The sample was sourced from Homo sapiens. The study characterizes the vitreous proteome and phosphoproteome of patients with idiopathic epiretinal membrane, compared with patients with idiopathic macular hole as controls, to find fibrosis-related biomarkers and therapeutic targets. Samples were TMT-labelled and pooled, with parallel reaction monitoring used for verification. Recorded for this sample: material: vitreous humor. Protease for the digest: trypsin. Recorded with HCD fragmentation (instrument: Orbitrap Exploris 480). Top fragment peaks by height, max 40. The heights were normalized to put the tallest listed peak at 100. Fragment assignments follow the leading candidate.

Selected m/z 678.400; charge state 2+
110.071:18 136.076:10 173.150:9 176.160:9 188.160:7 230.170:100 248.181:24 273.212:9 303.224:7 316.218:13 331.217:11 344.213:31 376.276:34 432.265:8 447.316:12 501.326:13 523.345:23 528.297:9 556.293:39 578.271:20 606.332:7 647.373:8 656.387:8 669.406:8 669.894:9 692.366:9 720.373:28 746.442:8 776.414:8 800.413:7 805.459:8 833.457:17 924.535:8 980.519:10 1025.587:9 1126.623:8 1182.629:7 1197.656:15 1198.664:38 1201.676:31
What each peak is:
| m/z | ion |
|---|---|
| 230.170 | tag ion |
| 303.224 | a1 |
| 331.217 | b1 |
| 376.276 | y1 |
| 432.265 | b2 |
| 523.345 | y2 |
| 606.332 | b4 |
| 669.894 | p-NH3++ |
| 720.373 | b5 |
| 805.459 | a6 |
| 833.457 | b6 |
| 924.535 | y6 |
| 980.519 | b7 |
| 1025.587 | y7 |
Candidate: [TMT6plex]-TTSSNIFK[TMT6plex] (0.99)
Modifications: a TMT 6/10/11-plex tag on the N-terminus and a TMT 6/10/11-plex tag on K8; Elemental formula: C55[13C]8H104N12[15N]2O18; Calculated monoisotopic mass: 1354.7862 Da; Backbone bonds with an ion: 6 of 7; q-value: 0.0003; From protein: Semaphorin-3A (SEMA3A, Q14563); Location: 329-336; Species: Homo sapiens; Residues the ladder does not order: none